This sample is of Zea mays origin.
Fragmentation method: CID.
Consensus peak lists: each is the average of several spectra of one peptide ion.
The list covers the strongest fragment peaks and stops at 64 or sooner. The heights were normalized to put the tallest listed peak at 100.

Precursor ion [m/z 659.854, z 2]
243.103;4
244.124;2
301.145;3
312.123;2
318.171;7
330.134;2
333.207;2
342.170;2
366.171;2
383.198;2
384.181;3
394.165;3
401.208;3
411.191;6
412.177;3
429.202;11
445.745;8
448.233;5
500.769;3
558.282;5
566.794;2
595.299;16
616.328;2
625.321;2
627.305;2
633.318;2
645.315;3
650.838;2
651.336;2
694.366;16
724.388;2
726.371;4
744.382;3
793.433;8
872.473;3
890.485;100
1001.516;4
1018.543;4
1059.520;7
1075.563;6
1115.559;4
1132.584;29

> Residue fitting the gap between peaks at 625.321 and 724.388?
Gap of 99.067 observed, consistent with residue mass 99.068 for valine (V).

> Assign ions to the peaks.
internal GGQ 243.103
b3 244.124
b4 301.145
y3 333.207
internal VGGQ 342.170
a5 401.208
b5-H2O 411.191
b5-NH3 412.177
b5 429.202
y8^2 445.745
y4 448.233
y9-H2O^2 500.769
y11-NH3^2 558.282
y11^2 566.794
y5 595.299
y12^2 616.328
b7 625.321
internal PVVFDS 645.315
precursor-H2O^2 650.838
precursor-NH3^2 651.336
y6 694.366
b8 724.388
y7 793.433
y8-H2O 872.473
y8 890.485
y9-NH3 1001.516
y9 1018.543
y10 1075.563
y11-NH3 1115.559
y11 1132.584

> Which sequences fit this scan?
SVGGQPVVFDSVK
Estimated confidence: almost certain

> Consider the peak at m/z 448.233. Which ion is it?
The annotation at m/z 448.233 is y4, which stands for the last 4 residues (DSVK), charge 1+.

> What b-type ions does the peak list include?
b3, b4, b5, b7 and b8.

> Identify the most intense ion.
The ion y8 gives the peak at m/z 890.485; it corresponds to the last 8 residues (PVVFDSVK), charge 1+.

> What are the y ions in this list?
y3, y4, y5, y6, y7, y8, y9, y10, y11 and y12.